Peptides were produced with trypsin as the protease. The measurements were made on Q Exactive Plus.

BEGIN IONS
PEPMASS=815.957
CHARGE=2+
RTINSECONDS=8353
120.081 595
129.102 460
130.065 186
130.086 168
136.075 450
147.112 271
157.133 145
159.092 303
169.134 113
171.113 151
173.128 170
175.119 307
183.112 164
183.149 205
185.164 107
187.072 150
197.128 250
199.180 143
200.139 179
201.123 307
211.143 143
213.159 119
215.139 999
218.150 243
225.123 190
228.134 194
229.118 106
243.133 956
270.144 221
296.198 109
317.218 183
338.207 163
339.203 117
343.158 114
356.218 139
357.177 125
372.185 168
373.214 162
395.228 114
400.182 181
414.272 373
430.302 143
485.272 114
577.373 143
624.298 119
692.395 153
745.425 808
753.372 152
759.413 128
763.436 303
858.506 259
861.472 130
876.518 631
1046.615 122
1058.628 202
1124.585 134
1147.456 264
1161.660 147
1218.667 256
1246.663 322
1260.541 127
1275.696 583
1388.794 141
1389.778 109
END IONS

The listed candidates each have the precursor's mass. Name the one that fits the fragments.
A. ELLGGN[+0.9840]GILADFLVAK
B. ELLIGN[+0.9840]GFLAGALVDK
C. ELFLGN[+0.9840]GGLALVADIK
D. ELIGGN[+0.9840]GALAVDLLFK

ELLGGN[+0.9840]GILADFLVAK, choice A. The matched b and y ions number 15 for A, 5 for B, 3 for C and 8 for D.

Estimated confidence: 0.99
Peaks accounted for: 120.081 = immonium F; 129.102 = y1-H2O; 130.086 = y1-NH3; 147.112 = y1; 171.113 = int(LG); 185.164 = int(LV-CO); 187.072 = int(AD); 200.139 = y2-H2O; 201.123 = y2-NH3; 213.159 = int(LV); 215.139 = a2; 218.150 = y2; 225.123 = b2-H2O; 228.134 = int(LGG); 243.133 = b2; 317.218 = y3; 338.207 = b3-H2O; 343.158 = int(LGGN[+0.9840]); 356.218 = b3; 395.228 = b4-H2O; 430.302 = y4; 577.373 = y5; 624.298 = b7-H2O; 692.395 = y6; 745.425 = y7-H2O; 763.436 = y7; 858.506 = y8-H2O; 876.518 = y8; 1046.615 = y10; 1161.660 = y11; 1218.667 = y12; 1275.696 = y13; 1388.794 = y14